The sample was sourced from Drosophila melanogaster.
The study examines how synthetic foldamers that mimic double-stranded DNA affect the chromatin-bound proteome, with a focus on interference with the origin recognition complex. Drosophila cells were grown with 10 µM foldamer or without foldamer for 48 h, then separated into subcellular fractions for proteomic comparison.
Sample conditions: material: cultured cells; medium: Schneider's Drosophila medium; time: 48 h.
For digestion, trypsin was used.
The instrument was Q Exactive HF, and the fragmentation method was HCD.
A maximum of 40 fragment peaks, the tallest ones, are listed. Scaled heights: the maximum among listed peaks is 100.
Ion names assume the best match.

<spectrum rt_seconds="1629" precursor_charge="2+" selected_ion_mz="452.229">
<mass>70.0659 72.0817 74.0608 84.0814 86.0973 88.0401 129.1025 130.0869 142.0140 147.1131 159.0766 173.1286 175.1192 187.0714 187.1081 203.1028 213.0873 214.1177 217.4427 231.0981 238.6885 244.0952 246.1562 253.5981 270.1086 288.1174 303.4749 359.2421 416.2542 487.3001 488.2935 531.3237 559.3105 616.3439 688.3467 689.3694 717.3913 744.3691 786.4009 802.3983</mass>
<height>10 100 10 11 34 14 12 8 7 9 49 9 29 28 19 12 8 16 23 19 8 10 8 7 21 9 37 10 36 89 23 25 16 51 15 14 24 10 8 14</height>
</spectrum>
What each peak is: 74.06 -> imm. T, 86.10 -> imm. L/I, 88.04 -> a1, 159.08 -> a2, 175.12 -> y1, 187.07 -> b2, 203.10 -> int(TE-CO), 213.09 -> int(TE-H2O), 231.10 -> int(TE), 246.16 -> y2, 270.11 -> b3-H2O, 288.12 -> b3, 359.24 -> y3, 487.30 -> y5, 616.34 -> y6, 717.39 -> y7
Call: DATEAGLAR [99%]
Chemical formula: C36H62N12O15; Theoretical neutral mass: 902.4458 Da; Matched intensity: 48%; Bonds covered: 6 of 8; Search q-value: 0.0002; Protein: Trifunctional enzyme subunit alpha, mitochondrial (Mtpalpha, Q9V397); Protein positions: 403-411; Species: Drosophila melanogaster; Stretches of unproven order: D1-A2, A5-G6